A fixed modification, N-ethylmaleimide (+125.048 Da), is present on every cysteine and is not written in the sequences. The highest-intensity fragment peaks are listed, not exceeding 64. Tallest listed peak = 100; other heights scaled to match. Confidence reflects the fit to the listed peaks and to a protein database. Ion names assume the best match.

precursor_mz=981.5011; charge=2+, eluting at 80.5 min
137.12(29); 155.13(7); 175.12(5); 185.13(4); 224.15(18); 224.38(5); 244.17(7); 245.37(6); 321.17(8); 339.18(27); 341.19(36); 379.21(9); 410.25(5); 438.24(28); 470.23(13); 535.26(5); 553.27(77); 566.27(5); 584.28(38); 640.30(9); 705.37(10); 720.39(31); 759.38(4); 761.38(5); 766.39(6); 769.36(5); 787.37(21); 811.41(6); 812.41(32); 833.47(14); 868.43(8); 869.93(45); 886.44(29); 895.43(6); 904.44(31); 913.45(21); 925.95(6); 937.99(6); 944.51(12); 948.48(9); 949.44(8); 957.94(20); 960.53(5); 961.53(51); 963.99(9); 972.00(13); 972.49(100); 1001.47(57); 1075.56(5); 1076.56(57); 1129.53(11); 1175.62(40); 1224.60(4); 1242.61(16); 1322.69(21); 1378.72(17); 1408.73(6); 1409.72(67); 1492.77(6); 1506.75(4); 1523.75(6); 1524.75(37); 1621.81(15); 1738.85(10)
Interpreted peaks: {"y(1) +K[Label:13C(6)15N(2)]": 155.13, "y(3) +GE": 341.19, "y(4) +E": 470.23, "y(5) +N": 584.28, "y(6) +K[Label:13C(6)15N(2)]": 720.39, "y(7) +L": 833.47, "y(8) +Q": 961.53, "y(9) +D": 1076.56, "y(10) +V": 1175.62, "y(11) +F": 1322.69, "y(12) +S": 1409.72, "y(12)²⁺": 705.37, "y(13) +D": 1524.75, "y(14)²⁺ +V": 812.41, "y(15) +D": 1738.85, "y(15)²⁺": 869.93, "y(16)²⁺ +K[Label:13C(6)15N(2)]": 937.99, "b(2) +SK[Label:13C(6)15N(2)]": 224.15, "b(3) +D": 339.18, "b(4) +V": 438.24, "b(5) +D": 553.27, "b(6) +S": 640.30, "b(7) +F": 787.37, "b(8) +V": 886.44, "b(9) +D": 1001.47, "b(10) +Q": 1129.53, "b(11) +L": 1242.61, "b(12) +K[Label:13C(6)15N(2)]": 1378.72, "b(13) +N": 1492.77, "b(14) +E": 1621.81, "b(14)²⁺": 811.41, "b(16)²⁺ +GE": 904.44, "y(1)-H2O": 137.12, "y(5)-H2O": 566.27, "y(8)-NH3": 944.51, "y(13)-H2O": 1506.75, "b(3)-H2O": 321.17, "b(5)-H2O": 535.26, "b(7)-H2O": 769.36, "b(8)-H2O": 868.43, "b(11)-H2O": 1224.60, "b(16)-H2O²⁺": 895.43, "a(4)": 410.25, "a(7)": 759.38, "parent-H2O²⁺": 972.49}
Peptide call: SK[Label:13C(6)15N(2)]DVDSFVDQLK[Label:13C(6)15N(2)]NEGEK[Label:13C(6)15N(2)] - secure
Mass error: +3.7 ppm
Explained intensity: 87%
Cleavages seen: 15 of 16
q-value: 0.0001
Observed mass: 1960.988 Da

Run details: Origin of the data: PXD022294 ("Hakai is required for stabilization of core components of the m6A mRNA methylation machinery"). Sample origin: Drosophila melanogaster. Experimental condition: strain: S2R+; material: cells; silac mix: Hakai knockdown (heavy) vs lacZ control knockdown (light), forward. The proteins were cleaved with trypsin. The measurements used Q Exactive Plus as the mass spectrometer and HCD for fragmentation.